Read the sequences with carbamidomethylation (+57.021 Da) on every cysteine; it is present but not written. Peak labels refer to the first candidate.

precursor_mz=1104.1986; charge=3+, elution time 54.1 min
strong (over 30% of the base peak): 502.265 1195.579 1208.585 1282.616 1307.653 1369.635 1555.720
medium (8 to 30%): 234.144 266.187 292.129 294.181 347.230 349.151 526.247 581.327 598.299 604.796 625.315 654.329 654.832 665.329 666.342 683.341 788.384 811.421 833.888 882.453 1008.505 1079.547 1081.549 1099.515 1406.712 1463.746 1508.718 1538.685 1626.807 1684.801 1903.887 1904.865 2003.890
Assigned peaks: {"y2 +SK": 234.144, "y3 +L": 347.230, "y5 +SF": 581.327, "y7 +TE": 811.421, "y8 +A": 882.453, "y11 +PSE": 1195.579, "y11(2+)": 598.299, "y12 +S": 1282.616, "y13 +S": 1369.635, "y14 +W": 1555.720, "y17 +GYQ": 1903.887, "b6": 683.341, "b9 +PDL": 1008.505, "b10 +A": 1079.547, "b11 +E": 1208.585, "b12 +V": 1307.653, "b13 +V": 1406.712, "b14 +G": 1463.746, "b15 +Y": 1626.807, "y14-NH3": 1538.685, "y15-NH3(2+)": 833.888, "b5-H2O": 502.265, "b6-H2O": 665.329, "int YQ": 292.129, "int PPV": 294.181, "int GYQ": 349.151}
Proposed peptide: EPPPVYPDLAEVVGYQWSSPSEATESFLSK with an M+1 precursor
Match confidence: 90%
Next best: none found
PTMs: none
Calculated monoisotopic mass: 3308.5765 Da
Intensity explained: 82%
Protein match: Acyl-coenzyme A diphosphatase NUDT19 (NUDT19, A8MXV4)
Protein's organism: Homo sapiens
Measured neutral mass: 3309.574 Da (M+1 peak)

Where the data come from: Sample origin: Homo sapiens. Sample conditions: run type: fraction series; strain: MHCC97H; material: cells; health: hepatocellular carcinoma; method: Q Exactive, data-dependent LC-MS/MS; fraction: fraction 10. MS/MS fragmentation: HCD.